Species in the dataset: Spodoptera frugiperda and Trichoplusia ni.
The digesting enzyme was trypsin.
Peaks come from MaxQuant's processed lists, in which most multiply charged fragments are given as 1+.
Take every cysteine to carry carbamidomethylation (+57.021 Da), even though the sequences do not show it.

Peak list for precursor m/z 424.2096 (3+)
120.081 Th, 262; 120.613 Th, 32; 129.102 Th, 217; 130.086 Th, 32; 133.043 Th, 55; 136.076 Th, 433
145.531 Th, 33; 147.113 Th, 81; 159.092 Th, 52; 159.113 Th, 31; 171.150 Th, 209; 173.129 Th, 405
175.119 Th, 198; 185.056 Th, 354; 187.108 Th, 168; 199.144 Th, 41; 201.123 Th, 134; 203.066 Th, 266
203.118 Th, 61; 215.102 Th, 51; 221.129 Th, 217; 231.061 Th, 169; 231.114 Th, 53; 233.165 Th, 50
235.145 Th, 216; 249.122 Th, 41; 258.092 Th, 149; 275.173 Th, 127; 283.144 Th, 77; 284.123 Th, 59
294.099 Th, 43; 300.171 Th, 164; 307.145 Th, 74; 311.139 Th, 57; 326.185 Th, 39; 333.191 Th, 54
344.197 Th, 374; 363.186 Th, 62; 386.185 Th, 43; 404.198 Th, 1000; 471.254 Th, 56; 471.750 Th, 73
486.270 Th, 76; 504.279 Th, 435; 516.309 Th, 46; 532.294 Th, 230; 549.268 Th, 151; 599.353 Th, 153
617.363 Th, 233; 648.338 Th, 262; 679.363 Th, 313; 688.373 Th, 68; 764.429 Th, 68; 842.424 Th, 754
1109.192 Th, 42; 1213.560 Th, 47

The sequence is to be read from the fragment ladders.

Given a precursor m/z of 424.2096 and a charge of 3+, the neutral mass equals 1269.607 Da.

Reading from the C-terminal end, the y series starts at water plus a proton (19.018):
y1 147.113: +128.095 = K
y2 307.145: +160.032 = C(+57.02)
y3 404.198: +97.053 = P
y4 532.294: +128.096 = K
y5 679.363: +147.069 = F
y6 842.424: +163.061 = Y
From: last y ion; to: whole peptide (MH+); difference: 428.19 = an open gap

So far the sequence reads [428.19]YFKPCK, with masses in place of the unread parts.

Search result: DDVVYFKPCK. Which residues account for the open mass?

428.19 Da is DDVV, whose residues add up to 428.191.
The peptide's calculated mass is 1269.606 Da.

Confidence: 99%
Annotation: y1+ (147.113), y2+ (307.145), y3+ (404.198), y4+ (532.294), y5+ (679.363), y6+ (842.424), y7++ (471.254), b2+ (231.061), y1-H2O+ (129.102), y1-NH3+ (130.086), y3-H2O+ (386.185), a2+ (203.066), imm(F) (120.081), imm(C(cam)) (133.043), imm(Y) (136.076)